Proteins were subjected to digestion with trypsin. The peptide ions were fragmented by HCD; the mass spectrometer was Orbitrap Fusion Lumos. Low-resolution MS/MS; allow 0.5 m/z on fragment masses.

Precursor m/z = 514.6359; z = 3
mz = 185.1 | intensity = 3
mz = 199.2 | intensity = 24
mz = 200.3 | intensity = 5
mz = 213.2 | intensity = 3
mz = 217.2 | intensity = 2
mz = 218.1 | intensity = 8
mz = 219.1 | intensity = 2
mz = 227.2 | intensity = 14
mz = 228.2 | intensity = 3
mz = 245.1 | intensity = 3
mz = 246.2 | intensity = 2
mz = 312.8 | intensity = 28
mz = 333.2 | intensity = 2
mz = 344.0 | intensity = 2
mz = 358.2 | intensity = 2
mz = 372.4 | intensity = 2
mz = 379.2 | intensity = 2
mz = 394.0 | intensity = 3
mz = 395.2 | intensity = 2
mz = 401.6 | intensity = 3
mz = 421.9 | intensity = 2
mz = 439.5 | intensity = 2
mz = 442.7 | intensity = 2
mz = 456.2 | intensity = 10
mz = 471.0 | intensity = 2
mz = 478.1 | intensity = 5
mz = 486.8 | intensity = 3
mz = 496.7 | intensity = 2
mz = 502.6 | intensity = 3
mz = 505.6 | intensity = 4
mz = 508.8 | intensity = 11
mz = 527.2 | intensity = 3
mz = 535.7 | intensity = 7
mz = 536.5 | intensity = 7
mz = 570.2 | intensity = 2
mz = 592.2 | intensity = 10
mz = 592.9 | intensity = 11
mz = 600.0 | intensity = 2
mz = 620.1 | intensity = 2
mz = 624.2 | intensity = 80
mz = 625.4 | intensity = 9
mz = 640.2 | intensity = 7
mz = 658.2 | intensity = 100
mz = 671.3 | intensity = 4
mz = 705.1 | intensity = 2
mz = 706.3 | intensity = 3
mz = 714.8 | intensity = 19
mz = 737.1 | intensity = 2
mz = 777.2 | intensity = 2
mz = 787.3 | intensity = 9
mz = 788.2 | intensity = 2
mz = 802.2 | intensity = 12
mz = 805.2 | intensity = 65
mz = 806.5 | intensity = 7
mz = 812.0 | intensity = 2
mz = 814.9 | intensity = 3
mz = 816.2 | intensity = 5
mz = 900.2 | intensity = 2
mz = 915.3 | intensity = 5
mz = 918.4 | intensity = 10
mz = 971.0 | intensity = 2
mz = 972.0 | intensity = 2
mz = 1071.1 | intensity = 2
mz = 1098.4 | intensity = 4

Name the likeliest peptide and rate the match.
KLEEASFIPAPLVK
Match confidence: 99%
Alternatives: n/a

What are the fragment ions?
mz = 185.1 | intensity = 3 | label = ?
mz = 199.2 | intensity = 24 | label = ?
mz = 200.3 | intensity = 5 | label = ?
mz = 213.2 | intensity = 3 | label = ?
mz = 217.2 | intensity = 2 | label = ?
mz = 218.1 | intensity = 8 | label = ?
mz = 219.1 | intensity = 2 | label = ?
mz = 227.2 | intensity = 14 | label = ?
mz = 228.2 | intensity = 3 | label = ?
mz = 245.1 | intensity = 3 | label = ?
mz = 246.2 | intensity = 2 | label = ?
mz = 312.8 | intensity = 28 | label = y6++
mz = 333.2 | intensity = 2 | label = ?
mz = 344.0 | intensity = 2 | label = ?
mz = 358.2 | intensity = 2 | label = ?
mz = 372.4 | intensity = 2 | label = ?
mz = 379.2 | intensity = 2 | label = ?
mz = 394.0 | intensity = 3 | label = b7-H2O++
mz = 395.2 | intensity = 2 | label = ?
mz = 401.6 | intensity = 3 | label = ?
mz = 421.9 | intensity = 2 | label = ?
mz = 439.5 | intensity = 2 | label = ?
mz = 442.7 | intensity = 2 | label = ?
mz = 456.2 | intensity = 10 | label = y4+
mz = 471.0 | intensity = 2 | label = ?
mz = 478.1 | intensity = 5 | label = ?
mz = 486.8 | intensity = 3 | label = ?
mz = 496.7 | intensity = 2 | label = ?
mz = 502.6 | intensity = 3 | label = ?
mz = 505.6 | intensity = 4 | label = ?
mz = 508.8 | intensity = 11 | label = ?
mz = 527.2 | intensity = 3 | label = y5+
mz = 535.7 | intensity = 7 | label = ?
mz = 536.5 | intensity = 7 | label = ?
mz = 570.2 | intensity = 2 | label = ?
mz = 592.2 | intensity = 10 | label = b11++
mz = 592.9 | intensity = 11 | label = ?
mz = 600.0 | intensity = 2 | label = ?
mz = 620.1 | intensity = 2 | label = ?
mz = 624.2 | intensity = 80 | label = y6+
mz = 625.4 | intensity = 9 | label = y6+ M+1
mz = 640.2 | intensity = 7 | label = ?
mz = 658.2 | intensity = 100 | label = b6+
mz = 671.3 | intensity = 4 | label = ?
mz = 705.1 | intensity = 2 | label = ?
mz = 706.3 | intensity = 3 | label = ?
mz = 714.8 | intensity = 19 | label = ?
mz = 737.1 | intensity = 2 | label = ?
mz = 777.2 | intensity = 2 | label = ?
mz = 787.3 | intensity = 9 | label = b7-H2O+
mz = 788.2 | intensity = 2 | label = b7-H2O+ M+1
mz = 802.2 | intensity = 12 | label = ?
mz = 805.2 | intensity = 65 | label = b7+
mz = 806.5 | intensity = 7 | label = ?
mz = 812.0 | intensity = 2 | label = ?
mz = 814.9 | intensity = 3 | label = ?
mz = 816.2 | intensity = 5 | label = ?
mz = 900.2 | intensity = 2 | label = ?
mz = 915.3 | intensity = 5 | label = ?
mz = 918.4 | intensity = 10 | label = b8+
mz = 971.0 | intensity = 2 | label = ?
mz = 972.0 | intensity = 2 | label = ?
mz = 1071.1 | intensity = 2 | label = ?
mz = 1098.4 | intensity = 4 | label = ?

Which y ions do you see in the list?
y4, y5 and y6.

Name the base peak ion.
Identity of m/z 658.2: b6+ - the first 6 residues (KLEEAS), charge 1+.

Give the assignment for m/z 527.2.
That's y5+ at m/z 527.2, in other words the last 5 residues (APLVK), charge 1+.

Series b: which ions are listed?
b6, b7, b8 and b11.